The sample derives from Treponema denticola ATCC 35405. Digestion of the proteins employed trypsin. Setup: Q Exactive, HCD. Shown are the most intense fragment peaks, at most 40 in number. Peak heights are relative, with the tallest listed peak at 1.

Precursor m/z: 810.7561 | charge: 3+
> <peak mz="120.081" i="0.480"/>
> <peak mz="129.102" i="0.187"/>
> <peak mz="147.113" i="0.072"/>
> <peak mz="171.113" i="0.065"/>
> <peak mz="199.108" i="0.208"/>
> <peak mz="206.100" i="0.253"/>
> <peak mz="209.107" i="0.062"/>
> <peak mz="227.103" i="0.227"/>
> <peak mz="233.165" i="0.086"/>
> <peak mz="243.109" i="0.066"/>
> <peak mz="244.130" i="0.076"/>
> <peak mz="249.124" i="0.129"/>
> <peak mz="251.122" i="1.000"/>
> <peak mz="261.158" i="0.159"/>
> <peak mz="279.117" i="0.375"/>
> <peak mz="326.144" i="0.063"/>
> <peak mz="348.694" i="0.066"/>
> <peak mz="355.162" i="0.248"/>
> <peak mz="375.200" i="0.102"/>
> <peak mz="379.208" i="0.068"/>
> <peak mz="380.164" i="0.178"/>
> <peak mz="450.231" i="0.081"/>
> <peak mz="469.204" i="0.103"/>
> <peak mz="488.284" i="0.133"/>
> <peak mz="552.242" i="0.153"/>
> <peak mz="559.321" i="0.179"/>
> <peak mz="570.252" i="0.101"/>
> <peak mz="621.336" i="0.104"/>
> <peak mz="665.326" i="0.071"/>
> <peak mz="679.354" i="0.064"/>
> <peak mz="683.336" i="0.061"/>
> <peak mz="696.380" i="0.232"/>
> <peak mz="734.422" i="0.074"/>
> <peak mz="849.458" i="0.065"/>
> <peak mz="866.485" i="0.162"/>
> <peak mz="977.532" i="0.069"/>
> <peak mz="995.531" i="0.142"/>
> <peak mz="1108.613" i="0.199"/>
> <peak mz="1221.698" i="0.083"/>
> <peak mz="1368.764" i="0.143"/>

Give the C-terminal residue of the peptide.
Lysine (K).

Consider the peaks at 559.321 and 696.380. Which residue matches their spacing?
Between the peaks lies a gap of 137.059, matching histidine (H), for which the residue mass is 137.059.

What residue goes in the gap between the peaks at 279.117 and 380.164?
The residue mass of threonine (T) is 101.048, which matches the gap of 101.047.

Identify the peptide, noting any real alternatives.
MFTPEQNTIFILEGIHALNNK
Confidence in the match: 0.99

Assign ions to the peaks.
- 147.113: y1
- 261.158: y2
- 375.200: y3
- 488.284: y4
- 559.321: y5
- 696.380: y6
- 348.694: y6++
- 866.485: y8
- 995.531: y9
- 1108.613: y10
- 1221.698: y11
- 1368.764: y12
- 977.532: y17++
- 279.117: b2
- 380.164: b3
- 129.102: y1-H2O
- 244.130: y2-NH3
- 679.354: y6-NH3
- 849.458: y8-NH3
- 251.122: a2
- 171.113: internal-GI
- 199.108: internal-TP
- 227.103: internal-PE
- 243.109: internal-QN
- 249.124: internal-FT
- 355.162: internal-PEQ
- 379.208: internal-GIHA
- 469.204: internal-PEQN
- 570.252: internal-PEQNT
- 683.336: internal-PEQNTI
- 120.081: immonium F

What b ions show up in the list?
b2 and b3.

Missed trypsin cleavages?
No site was missed.

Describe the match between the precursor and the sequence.
The calculated m/z comes out at 810.7544, for an error of +2.1 ppm.